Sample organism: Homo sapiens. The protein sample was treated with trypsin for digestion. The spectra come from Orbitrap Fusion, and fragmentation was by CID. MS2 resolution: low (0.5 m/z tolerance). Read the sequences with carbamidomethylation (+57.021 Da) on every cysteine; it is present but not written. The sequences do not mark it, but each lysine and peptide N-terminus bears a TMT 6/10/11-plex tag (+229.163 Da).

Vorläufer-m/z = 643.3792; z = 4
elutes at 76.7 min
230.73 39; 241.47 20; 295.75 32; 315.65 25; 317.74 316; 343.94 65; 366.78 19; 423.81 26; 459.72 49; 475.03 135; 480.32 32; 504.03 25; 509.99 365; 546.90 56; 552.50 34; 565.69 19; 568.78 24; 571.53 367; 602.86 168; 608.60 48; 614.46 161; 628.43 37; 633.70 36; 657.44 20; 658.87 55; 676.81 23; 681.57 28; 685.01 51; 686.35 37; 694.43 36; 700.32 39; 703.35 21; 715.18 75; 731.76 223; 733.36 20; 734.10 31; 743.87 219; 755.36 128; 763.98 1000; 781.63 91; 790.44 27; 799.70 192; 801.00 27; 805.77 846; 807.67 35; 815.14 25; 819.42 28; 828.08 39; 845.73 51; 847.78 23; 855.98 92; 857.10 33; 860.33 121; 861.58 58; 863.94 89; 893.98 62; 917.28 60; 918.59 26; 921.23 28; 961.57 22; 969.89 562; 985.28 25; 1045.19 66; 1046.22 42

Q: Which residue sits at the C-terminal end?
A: Arginine (R).

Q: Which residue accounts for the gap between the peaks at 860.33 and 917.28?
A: Taking the difference yields 56.95, in agreement with glycine (G), residue mass 57.02.

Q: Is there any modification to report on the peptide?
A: No, there is none to report.

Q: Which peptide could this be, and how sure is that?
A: IMQEEGQPLKLPDTKR [high, 99%]

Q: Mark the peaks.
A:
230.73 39 [?]; 241.47 20 [?]; 295.75 32 [?]; 315.65 25 [?]; 317.74 316 [?]; 343.94 65 [?]; 366.78 19 [?]; 423.81 26 [?]; 459.72 49 [?]; 475.03 135 [?]; 480.32 32 [?]; 504.03 25 [?]; 509.99 365 [?]; 546.90 56 [?]; 552.50 34 [?]; 565.69 19 [?]; 568.78 24 [?]; 571.53 367 [b8(2+)]; 602.86 168 [?]; 608.60 48 [?]; 614.46 161 [?]; 628.43 37 [?]; 633.70 36 [?]; 657.44 20 [?]; 658.87 55 [?]; 676.81 23 [?]; 681.57 28 [?]; 685.01 51 [?]; 686.35 37 [?]; 694.43 36 [?]; 700.32 39 [?]; 703.35 21 [?]; 715.18 75 [?]; 731.76 223 [?]; 733.36 20 [?]; 734.10 31 [?]; 743.87 219 [?]; 755.36 128 [?]; 763.98 1000 [y9(2+)]; 781.63 91 [?]; 790.44 27 [?]; 799.70 192 [b15(3+)]; 801.00 27 [?]; 805.77 846 [?]; 807.67 35 [?]; 815.14 25 [?]; 819.42 28 [?]; 828.08 39 [?]; 845.73 51 [?]; 847.78 23 [?]; 855.98 92 [y11(2+)]; 857.10 33 [?]; 860.33 121 [b5]; 861.58 58 [?]; 863.94 89 [b11(2+)]; 893.98 62 [?]; 917.28 60 [b6]; 918.59 26 [?]; 921.23 28 [?]; 961.57 22 [?]; 969.89 562 [b13(2+)]; 985.28 25 [?]; 1045.19 66 [?]; 1046.22 42 [?]

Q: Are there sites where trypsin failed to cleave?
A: 2 skipped, after K10 and K15.

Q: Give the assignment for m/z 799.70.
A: That peak, m/z 799.70, is b15(3+): the first 15 residues (IMQEEGQPLKLPDTK), charge 3+.